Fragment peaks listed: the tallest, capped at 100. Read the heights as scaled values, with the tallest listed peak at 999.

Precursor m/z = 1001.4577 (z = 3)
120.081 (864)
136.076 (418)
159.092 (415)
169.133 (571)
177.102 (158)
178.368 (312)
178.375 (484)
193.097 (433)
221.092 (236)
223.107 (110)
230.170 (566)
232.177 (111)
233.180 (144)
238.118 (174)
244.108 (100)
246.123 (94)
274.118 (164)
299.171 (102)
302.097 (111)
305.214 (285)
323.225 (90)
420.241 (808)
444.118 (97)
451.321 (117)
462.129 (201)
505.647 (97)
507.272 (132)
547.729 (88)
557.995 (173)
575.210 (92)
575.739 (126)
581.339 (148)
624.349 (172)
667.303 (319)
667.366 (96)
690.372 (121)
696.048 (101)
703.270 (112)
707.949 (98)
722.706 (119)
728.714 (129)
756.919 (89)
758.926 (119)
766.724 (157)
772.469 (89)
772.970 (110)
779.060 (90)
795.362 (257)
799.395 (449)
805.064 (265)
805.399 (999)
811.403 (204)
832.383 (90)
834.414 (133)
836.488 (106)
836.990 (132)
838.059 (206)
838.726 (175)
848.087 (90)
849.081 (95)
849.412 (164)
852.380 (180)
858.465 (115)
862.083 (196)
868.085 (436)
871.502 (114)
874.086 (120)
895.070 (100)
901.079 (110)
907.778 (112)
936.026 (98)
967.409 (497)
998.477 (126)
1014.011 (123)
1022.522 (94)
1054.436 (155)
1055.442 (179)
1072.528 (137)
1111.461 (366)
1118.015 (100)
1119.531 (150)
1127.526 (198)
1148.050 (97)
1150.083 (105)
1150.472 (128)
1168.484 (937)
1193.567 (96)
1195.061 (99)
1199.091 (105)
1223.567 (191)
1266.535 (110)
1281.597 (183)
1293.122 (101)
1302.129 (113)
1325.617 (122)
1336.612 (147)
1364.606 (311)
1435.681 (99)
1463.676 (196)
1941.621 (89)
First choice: [TMTpro]-DSC[Carbamidomethyl]QGDSGGPVVC[Carbamidomethyl]NGELQGIVSWGYG
Confidence in the match: highly likely, 90%
Modifications: a TMTpro tag on the N-terminus, carbamidomethylation on C3 and carbamidomethylation on C13
Calculated monoisotopic mass: 3001.3507 Da
Intensity explained: 30%
Cleavages seen: 11 of 25
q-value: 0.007
Precursor neutral mass: 3001.351 Da
Peptide ends: one end was not made by the enzyme
Fragment annotation: immonium Y at 136.076; immonium W at 159.092; y_2-H2O at 221.092; int LQG at 299.171; cleaved tag at 305.214; b_1 at 420.241; b_2 at 507.272; b_3 at 667.303; b_4 at 795.362; b_5 at 852.380; b_6 at 967.409; b_7 at 1054.436; b_7 13C at 1055.442; b_8 at 1111.461; b_9-H2O at 1150.472; b_9 at 1168.484; a_11 at 1336.612; b_11 at 1364.606; a_12 at 1435.681; b_12 at 1463.676

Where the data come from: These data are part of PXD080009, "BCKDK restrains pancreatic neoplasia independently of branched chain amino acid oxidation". The origin of the sample is Mus musculus. Sample details: material: pancreas tissue; extract: phosphopeptide enrichment (Fe-NTA). The digestion used trypsin. Peptides were fragmented with HCD and the spectra were recorded on Orbitrap Fusion Lumos.